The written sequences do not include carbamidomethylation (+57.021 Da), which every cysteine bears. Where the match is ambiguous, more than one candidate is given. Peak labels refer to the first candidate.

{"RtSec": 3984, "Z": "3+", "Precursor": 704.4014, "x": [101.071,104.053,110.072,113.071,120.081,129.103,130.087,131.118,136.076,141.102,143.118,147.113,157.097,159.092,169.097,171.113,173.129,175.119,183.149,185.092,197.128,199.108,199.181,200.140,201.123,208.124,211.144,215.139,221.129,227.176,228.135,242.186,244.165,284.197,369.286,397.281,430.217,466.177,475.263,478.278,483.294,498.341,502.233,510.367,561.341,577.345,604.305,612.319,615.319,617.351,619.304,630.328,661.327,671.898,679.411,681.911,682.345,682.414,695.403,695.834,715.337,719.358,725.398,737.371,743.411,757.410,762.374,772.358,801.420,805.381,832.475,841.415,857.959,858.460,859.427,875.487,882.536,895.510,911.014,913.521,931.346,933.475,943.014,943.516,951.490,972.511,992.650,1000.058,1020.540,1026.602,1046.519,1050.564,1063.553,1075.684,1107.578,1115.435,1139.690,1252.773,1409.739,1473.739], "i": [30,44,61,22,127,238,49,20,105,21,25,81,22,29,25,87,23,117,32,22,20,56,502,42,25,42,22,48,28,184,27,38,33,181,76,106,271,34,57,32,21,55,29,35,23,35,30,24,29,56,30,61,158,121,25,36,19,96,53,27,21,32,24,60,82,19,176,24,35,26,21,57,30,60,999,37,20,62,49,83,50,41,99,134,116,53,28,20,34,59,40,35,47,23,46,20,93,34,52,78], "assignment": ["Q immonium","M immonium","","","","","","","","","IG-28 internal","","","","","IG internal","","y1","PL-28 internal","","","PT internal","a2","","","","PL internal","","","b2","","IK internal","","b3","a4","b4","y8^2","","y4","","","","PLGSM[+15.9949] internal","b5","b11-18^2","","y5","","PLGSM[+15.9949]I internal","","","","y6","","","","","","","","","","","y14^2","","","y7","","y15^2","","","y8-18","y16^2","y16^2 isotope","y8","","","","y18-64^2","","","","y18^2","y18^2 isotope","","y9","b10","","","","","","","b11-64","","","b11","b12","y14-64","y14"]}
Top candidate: IIGLIKPLGSM[+15.9949]IPTGETQAR (99%)
Modifications: oxidation on M11
Chemical formula: C93H163N25O28S
Precursor mass error: +0.2 ppm
Cleavages seen: 13 of 19
Protein: Flavin-containing monooxygenase 1 (FMO1, Q01740)
Protein positions: 368-387
Order taken from the database: P7-S10, T17-A19

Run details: The sample was prepared from Homo sapiens. Sample details: material: kidney tissue; method: LC-MS/MS, Q Exactive HF. Note that fragmentation was by HCD.